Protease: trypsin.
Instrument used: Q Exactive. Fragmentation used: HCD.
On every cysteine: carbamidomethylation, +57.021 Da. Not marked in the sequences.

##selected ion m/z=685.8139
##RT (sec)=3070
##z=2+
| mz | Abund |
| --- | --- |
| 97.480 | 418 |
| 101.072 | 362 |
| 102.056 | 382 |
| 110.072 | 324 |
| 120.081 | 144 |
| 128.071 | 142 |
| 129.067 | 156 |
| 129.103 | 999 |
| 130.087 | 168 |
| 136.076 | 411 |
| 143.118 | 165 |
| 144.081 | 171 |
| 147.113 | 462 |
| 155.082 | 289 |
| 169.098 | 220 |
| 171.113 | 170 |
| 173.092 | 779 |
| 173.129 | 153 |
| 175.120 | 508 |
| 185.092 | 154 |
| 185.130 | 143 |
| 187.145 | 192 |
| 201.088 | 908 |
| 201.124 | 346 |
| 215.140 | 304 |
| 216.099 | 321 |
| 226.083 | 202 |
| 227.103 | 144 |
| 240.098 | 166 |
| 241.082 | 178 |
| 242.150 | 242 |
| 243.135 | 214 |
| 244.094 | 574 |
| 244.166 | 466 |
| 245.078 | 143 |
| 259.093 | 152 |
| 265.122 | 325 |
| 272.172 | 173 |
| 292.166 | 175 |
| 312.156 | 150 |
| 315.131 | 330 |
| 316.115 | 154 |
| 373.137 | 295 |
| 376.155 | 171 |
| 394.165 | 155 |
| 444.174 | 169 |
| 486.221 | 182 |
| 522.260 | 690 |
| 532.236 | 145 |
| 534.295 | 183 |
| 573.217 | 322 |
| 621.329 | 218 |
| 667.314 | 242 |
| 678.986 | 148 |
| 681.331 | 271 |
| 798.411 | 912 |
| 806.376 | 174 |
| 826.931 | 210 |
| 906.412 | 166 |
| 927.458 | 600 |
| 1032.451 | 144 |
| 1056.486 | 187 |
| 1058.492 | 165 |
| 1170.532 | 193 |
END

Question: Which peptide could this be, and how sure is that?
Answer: AENEEIYKEM[+15.9949]V
Confidence: very strong, 99%

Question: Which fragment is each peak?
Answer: 798.41 y6; 201.09 b2; 173.09 a2; 522.26 y4; 927.46 y7; 136.08 immonium Y; 102.06 immonium E; 201.12 y2-CH4SO; 315.13 b3; 265.12 y2; 573.22 b5; 373.14 int(ENE); 667.31 y5-H2O; 621.33 y5-CH4SO; 1170.53 y9; 1056.49 y8; 534.30 int(EIYK); 486.22 int(NEEI); 376.16 y3-H2O; 444.17 b4; 394.17 y3